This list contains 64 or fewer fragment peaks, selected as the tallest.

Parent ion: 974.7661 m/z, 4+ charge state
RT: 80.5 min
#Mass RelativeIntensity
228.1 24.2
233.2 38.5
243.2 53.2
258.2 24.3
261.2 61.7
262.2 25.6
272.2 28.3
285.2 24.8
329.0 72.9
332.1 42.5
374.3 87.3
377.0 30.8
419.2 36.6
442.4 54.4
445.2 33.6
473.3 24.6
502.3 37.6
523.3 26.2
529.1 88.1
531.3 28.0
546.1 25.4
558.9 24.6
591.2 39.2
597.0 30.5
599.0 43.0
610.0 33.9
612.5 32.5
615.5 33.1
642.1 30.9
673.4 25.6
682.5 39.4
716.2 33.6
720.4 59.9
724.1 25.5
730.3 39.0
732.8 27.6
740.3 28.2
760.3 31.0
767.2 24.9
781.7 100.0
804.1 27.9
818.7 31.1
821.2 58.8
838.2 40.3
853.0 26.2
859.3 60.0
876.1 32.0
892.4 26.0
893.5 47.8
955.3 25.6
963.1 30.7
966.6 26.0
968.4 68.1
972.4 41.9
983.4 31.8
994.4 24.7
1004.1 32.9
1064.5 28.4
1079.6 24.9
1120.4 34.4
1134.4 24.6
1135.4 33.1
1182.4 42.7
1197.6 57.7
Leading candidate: AAWLSPILGGIIGGGLMLGIAPYLPSDQNQATETASANK 90%
Modified residues: none; Error: +4.2 ppm; Share of listed intensity explained: 25%; Bond coverage: 13 of 38; Source protein: Serine protease Do-like HtrB (htrB, Q9R9I1); Position in protein: 72-110; Neutral mass: 3895.035 Da; Order not shown by the fragments: A1-W3, L4-S5, P6-G10, I12-P25, S26-Q28, N29-Q30, T34-A35, N38-K39
Matched peaks:
261.2,y2
329.0,b3
332.1,y3
419.2,y4
473.3,y5-NH3
529.1,b5
591.2,y6
720.4,y7
732.8,y14^2+
821.2,y8
892.4,y9
966.6,b10
1079.6,b11
1134.4,y11

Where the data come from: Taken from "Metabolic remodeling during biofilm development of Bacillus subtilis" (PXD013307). This one is from Bacillus subtilis subsp. subtilis NCIB 3610 = ATCC 6051 = DSM 10. Recorded for this sample: strain: NCIB 3610; material: pellicle biofilm cells; time: 32 h. Peptides were generated by digestion with trypsin. How were the ions fragmented? By HCD. Fragment tolerance: 0.5 m/z.